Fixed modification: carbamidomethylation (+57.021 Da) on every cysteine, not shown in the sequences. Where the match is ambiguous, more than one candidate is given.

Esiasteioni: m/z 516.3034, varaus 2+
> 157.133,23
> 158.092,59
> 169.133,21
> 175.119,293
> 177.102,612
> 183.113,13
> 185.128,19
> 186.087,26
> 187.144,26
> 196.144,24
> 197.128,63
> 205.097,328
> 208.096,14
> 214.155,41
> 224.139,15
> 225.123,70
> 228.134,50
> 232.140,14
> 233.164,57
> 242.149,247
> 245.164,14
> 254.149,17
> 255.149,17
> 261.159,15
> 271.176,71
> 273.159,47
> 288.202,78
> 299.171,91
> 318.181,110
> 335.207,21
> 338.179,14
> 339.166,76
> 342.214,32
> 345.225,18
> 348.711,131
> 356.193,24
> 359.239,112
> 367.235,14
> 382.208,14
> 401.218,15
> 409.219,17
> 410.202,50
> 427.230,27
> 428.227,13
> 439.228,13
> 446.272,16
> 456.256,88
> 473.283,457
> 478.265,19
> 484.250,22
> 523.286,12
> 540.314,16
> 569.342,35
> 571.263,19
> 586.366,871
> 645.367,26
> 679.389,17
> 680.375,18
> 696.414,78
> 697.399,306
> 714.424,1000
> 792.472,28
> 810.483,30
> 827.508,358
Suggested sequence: GFIQLNALR
Assignment confidence: 99%
Lower-ranked matches: none
PTMs: none
Formula: C47H78N14O12
Matched intensity: 84%
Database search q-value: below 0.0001
Taxon: Ruegeria pomeroyi
Neutral mass: 1030.592 Da
Residues the ladder does not order: G1-F2
Peak annotations:
ion	m/z
int. AL-CO	157.133
y1-NH3	158.092
y1	175.119
a2	177.102
int. AL	185.128
int. NA	186.087
b2	205.097
int. IQ-CO	214.155
int. LN	228.134
int. FI-CO	233.164
int. IQ	242.149
int. FI	261.159
y2-NH3	271.176
y2	288.202
int. LNA	299.171
b3	318.181
y3-NH3	342.214
int. QLN	356.193
y3	359.239
int. QLNA	427.230
b4-H2O	428.227
y4-NH3	456.256
y4	473.283
y5-NH3	569.342
y5	586.366
y6-NH3	697.399
y6	714.424
y7-NH3	810.483
y7	827.508

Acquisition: Species listed for the study: Alteromonas macleodii and Ruegeria pomeroyi DSS-3. Sample details: strain: DSS-3; material: cells; medium: glucose + acetate. The protease here was trypsin. Run on Orbitrap Fusion.